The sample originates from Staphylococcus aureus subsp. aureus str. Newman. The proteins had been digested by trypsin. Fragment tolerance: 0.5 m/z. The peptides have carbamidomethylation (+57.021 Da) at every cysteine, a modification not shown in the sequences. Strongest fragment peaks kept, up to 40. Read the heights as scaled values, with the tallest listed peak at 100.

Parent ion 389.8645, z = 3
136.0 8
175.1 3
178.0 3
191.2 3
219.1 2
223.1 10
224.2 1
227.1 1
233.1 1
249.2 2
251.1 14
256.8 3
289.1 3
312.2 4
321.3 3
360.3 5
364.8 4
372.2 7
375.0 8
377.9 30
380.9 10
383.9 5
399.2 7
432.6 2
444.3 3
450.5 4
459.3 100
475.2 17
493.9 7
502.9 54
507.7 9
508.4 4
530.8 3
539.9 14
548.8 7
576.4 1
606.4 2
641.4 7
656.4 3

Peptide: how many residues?
Number of residues: 9.

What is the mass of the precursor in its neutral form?
It comes to 1166.572 Da, via (m/z − 1.00728) × 3.

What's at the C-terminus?
Arginine, written R.

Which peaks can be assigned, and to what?
| m/z | ion |
|---|---|
| 175.1 | y1 |
| 312.2 | y2 |
| 399.2 | y3 |
| 256.8 | y4++ |
| 641.4 | y5 |
| 321.3 | y5++ |
| 377.9 | y6++ |
| 459.3 | y7++ |
| 502.9 | y8++ |
| 251.1 | b2 |
| 656.4 | b5 |
| 223.1 | a2 |
| 136.0 | imm(Y) |

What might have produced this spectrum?
  YSYIEISHR	0.99

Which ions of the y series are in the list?
y1, y2, y3, y4, y5, y6, y7 and y8.